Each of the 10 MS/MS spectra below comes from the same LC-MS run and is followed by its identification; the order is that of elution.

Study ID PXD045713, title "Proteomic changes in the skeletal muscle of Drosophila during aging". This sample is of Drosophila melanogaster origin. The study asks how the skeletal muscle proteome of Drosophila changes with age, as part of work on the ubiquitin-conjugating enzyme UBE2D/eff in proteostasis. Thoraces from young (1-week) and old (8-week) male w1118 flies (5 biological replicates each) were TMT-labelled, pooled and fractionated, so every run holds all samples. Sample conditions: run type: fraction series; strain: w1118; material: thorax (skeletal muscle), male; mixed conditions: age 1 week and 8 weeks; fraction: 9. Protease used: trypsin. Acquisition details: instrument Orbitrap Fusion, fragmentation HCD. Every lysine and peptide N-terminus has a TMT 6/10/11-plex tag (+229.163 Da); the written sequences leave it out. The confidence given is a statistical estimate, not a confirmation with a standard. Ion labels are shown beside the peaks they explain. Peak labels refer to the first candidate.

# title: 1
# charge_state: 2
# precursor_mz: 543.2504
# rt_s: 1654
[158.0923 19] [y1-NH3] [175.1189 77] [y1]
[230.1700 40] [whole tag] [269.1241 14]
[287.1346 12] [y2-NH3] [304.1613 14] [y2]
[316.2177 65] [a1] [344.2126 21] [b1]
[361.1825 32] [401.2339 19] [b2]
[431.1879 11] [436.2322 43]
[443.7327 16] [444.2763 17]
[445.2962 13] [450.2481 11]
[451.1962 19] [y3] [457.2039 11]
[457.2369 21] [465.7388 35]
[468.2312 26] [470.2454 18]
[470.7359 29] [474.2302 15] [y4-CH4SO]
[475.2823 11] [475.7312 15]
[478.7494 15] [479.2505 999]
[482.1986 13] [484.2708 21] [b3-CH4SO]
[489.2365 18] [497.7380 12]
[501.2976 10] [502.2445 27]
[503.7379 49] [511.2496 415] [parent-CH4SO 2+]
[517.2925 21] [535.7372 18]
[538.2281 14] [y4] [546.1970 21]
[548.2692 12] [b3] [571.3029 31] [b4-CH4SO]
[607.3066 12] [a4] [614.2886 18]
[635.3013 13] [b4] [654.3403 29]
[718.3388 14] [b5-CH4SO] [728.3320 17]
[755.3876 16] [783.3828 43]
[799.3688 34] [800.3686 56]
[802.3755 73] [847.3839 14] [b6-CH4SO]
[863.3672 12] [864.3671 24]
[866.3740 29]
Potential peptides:
1. NGM[+15.9949]SM[+15.9949]ER: 90%
Elemental formula: C38[13C]4H73N12[15N]O16S2 | Observed mass: 1084.486 Da

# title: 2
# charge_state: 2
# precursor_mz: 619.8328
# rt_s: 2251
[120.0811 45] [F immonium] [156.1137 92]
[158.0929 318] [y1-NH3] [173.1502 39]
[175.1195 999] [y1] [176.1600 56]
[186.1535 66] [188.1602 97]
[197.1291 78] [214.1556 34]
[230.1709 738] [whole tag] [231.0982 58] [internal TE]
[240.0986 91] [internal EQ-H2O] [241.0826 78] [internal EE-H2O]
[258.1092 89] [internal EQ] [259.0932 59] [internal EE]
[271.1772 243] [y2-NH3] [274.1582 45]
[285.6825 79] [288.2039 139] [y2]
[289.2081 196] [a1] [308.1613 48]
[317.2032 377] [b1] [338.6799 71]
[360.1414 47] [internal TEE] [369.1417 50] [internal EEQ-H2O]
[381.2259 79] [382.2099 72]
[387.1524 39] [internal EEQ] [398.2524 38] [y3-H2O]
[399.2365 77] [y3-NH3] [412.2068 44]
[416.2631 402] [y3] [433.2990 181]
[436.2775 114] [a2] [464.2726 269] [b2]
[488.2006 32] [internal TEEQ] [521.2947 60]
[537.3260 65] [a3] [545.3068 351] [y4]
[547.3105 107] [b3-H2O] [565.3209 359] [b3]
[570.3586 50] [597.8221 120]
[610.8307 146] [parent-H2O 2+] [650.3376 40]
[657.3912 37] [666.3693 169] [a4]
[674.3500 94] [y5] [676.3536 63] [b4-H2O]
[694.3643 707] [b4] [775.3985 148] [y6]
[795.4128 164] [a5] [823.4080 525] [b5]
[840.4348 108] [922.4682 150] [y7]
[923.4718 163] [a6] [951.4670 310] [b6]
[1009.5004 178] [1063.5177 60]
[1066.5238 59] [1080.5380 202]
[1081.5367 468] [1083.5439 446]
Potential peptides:
1. SFTEEQLR: 99%
Elemental formula: C51[13C]4H88N13[15N]O18 | Observed mass: 1237.651 Da

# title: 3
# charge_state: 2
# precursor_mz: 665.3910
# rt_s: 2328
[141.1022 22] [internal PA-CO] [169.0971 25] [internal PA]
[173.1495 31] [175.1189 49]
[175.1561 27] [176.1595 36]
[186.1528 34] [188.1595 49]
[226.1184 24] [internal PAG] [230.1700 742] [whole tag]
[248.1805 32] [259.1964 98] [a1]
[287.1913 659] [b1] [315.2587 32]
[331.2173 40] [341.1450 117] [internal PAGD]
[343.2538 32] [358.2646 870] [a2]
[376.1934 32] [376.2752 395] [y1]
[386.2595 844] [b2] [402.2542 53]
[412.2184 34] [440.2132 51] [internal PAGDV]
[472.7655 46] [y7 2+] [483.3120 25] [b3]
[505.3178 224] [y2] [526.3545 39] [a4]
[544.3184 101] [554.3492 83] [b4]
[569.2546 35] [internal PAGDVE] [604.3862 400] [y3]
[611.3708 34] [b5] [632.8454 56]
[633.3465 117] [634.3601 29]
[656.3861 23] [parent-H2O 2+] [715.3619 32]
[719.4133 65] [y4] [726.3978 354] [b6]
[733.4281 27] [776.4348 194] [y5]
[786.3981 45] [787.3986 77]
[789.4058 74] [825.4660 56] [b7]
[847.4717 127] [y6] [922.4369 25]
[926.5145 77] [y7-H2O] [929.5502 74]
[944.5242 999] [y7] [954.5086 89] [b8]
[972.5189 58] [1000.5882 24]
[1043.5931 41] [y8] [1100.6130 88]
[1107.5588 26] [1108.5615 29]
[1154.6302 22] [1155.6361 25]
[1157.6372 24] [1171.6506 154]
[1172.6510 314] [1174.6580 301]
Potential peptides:
1. GVPAGDVEK: 99%
Elemental formula: C53[13C]8H102N12[15N]2O18 | Observed mass: 1328.767 Da
Probable co-eluting peptide: TAPVVEEK (2+, m/z 665.90): 402.25 -> b2; 634.36 -> y3; 733.43 -> y4; 929.55 -> y6; 1000.59 -> y7

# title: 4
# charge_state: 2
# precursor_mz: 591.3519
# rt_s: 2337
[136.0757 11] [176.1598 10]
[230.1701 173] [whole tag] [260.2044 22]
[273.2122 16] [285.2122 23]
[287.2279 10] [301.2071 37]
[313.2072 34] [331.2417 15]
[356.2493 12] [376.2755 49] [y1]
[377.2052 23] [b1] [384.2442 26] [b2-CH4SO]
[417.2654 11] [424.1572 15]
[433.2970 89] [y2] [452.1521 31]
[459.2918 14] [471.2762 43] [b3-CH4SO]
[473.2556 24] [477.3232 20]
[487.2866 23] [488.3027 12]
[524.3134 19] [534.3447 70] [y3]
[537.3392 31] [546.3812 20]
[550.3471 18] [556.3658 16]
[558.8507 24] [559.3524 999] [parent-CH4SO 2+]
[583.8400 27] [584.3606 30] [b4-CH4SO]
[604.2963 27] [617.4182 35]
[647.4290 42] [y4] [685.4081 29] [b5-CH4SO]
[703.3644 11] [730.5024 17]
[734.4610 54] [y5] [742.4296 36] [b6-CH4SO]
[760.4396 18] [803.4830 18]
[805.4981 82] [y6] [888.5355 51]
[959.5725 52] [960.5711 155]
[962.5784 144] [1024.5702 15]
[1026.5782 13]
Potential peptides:
1. M[+15.9949]ASLTGK: 90%
Elemental formula: C45[13C]8H94N10[15N]2O15S | Observed mass: 1180.689 Da

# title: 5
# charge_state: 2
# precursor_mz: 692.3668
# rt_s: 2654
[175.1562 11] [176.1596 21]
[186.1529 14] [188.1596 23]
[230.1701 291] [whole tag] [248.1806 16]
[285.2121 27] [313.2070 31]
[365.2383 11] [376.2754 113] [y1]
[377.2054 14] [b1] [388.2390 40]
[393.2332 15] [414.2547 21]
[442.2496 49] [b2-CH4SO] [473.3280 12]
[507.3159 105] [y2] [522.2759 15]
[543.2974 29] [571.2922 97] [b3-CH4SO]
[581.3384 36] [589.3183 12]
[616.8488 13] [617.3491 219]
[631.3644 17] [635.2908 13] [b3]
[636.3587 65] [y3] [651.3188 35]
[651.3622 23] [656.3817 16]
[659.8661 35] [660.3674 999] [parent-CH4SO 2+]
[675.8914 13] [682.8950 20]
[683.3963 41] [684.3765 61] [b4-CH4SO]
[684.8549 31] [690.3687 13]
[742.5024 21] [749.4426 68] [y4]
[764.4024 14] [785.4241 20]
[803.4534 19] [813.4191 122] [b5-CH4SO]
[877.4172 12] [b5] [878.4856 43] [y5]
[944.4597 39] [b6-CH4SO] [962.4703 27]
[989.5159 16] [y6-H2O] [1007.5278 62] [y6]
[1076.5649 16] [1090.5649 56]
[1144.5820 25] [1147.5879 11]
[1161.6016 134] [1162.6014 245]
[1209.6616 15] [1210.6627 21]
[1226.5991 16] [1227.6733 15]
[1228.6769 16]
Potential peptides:
1. M[+15.9949]EELEMK: 90%
Elemental formula: C53[13C]8H104N10[15N]2O19S2 | Observed mass: 1382.719 Da

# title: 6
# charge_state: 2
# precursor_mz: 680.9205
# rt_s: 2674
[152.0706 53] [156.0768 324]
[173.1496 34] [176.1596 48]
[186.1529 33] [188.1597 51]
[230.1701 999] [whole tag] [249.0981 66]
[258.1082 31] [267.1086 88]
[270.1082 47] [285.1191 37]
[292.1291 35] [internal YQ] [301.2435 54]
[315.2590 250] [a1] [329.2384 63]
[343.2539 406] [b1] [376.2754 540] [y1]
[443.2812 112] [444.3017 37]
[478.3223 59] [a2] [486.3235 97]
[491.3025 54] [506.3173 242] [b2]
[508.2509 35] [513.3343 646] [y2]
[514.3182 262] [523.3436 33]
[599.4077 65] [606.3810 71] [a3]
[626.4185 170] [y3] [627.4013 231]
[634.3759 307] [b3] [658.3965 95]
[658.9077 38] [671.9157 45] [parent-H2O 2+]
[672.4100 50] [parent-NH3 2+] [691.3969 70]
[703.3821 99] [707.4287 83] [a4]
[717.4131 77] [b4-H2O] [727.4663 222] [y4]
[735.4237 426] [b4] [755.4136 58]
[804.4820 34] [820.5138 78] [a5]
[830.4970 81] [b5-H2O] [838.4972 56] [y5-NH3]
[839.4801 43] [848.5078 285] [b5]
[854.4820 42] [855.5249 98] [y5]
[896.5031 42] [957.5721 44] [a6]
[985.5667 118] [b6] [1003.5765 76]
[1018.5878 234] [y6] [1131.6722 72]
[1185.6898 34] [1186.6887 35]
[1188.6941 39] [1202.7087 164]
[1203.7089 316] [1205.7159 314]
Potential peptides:
1. LYQTIHK: 99%
Elemental formula: C58[13C]8H107N13[15N]2O15 | Observed mass: 1359.826 Da

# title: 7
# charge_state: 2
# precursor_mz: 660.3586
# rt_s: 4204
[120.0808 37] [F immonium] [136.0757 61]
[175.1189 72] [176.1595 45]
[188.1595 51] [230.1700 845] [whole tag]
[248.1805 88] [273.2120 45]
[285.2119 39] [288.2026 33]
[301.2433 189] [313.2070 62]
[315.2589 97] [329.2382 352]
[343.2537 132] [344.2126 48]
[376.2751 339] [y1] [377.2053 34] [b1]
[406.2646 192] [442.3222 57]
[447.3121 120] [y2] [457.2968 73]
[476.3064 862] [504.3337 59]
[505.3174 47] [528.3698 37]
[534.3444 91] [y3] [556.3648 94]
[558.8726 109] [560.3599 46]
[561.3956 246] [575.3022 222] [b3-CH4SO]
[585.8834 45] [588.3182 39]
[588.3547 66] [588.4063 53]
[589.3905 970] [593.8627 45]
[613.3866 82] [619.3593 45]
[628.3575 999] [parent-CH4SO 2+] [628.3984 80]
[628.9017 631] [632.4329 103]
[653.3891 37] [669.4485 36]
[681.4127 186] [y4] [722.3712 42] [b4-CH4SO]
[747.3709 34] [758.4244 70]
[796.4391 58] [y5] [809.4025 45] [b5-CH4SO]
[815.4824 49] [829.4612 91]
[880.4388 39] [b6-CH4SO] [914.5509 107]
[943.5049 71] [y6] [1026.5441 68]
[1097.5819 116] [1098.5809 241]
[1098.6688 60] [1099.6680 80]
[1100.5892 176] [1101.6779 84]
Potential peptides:
1. M[+15.9949]FDFSAK: 90%
Elemental formula: C55[13C]8H96N10[15N]2O16S | Observed mass: 1318.703 Da

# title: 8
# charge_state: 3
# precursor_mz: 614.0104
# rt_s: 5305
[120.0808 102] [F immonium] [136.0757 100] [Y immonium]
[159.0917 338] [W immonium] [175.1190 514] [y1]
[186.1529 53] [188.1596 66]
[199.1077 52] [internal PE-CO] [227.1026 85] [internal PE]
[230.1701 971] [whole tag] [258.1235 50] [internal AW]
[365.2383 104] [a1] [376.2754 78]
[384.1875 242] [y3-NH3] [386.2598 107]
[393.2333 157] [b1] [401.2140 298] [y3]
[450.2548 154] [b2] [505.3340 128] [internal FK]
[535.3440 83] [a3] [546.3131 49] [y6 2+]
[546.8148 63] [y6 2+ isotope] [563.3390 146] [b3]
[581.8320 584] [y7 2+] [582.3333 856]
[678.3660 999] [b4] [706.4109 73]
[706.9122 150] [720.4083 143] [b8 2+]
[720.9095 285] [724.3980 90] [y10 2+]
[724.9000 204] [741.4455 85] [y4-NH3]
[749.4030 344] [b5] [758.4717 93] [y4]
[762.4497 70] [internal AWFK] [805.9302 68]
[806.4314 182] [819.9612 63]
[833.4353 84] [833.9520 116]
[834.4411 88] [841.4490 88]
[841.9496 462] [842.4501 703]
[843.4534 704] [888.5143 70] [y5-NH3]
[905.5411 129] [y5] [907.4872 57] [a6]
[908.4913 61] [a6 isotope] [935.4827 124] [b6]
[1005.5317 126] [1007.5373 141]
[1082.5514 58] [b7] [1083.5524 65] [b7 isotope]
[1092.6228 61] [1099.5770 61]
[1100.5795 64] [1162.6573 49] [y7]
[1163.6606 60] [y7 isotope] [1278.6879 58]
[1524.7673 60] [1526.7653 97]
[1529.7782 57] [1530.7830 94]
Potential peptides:
1. YGLDAWFKPER: 99%
Elemental formula: C82[13C]8H132N18[15N]2O21 | Observed mass: 1839.009 Da

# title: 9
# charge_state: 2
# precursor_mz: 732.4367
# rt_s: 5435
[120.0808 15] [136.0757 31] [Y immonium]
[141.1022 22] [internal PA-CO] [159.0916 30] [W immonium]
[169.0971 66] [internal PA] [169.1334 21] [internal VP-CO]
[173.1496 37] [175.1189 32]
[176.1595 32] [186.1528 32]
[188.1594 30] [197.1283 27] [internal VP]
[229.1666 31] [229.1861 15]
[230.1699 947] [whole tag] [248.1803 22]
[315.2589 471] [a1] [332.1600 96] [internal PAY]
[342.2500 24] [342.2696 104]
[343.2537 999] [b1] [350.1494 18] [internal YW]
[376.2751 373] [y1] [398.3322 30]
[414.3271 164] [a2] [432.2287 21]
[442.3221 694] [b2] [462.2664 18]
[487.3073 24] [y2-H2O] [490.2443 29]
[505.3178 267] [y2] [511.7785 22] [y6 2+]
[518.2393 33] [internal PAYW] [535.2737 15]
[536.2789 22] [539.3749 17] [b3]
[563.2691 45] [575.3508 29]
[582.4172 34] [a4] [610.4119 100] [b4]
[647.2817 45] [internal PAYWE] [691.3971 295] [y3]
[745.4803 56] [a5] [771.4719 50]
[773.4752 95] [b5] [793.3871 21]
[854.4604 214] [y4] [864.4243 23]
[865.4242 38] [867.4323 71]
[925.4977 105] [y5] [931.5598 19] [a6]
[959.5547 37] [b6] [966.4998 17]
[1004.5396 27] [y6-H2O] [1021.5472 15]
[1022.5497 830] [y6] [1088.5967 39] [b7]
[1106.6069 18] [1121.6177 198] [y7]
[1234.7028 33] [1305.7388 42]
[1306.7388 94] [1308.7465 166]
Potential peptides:
1. IVPAYWEK: 99%
Elemental formula: C66[13C]8H112N12[15N]2O16 | Observed mass: 1462.859 Da

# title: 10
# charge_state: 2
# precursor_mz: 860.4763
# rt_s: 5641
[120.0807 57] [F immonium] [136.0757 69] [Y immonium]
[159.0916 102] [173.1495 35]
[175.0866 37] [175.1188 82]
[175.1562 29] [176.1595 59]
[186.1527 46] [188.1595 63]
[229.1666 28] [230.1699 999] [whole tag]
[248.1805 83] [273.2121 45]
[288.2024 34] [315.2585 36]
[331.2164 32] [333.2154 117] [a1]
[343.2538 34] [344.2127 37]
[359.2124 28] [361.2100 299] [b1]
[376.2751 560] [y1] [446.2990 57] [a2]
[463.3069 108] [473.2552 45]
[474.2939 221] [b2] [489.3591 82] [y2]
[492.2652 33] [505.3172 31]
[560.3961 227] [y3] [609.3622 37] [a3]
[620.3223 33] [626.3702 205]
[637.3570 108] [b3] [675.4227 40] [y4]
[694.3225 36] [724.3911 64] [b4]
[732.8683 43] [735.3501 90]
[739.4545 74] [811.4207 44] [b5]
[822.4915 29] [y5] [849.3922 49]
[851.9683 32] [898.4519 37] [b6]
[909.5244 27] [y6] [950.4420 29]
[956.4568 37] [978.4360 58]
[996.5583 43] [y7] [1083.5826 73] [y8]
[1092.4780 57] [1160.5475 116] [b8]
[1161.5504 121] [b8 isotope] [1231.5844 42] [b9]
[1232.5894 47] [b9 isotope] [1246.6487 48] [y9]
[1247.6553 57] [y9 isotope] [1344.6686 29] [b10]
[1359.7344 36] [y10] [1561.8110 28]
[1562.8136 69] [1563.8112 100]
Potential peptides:
1. MLYSSSFDALK: 99%
Elemental formula: C73[13C]8H128N14[15N]2O22S | Observed mass: 1718.938 Da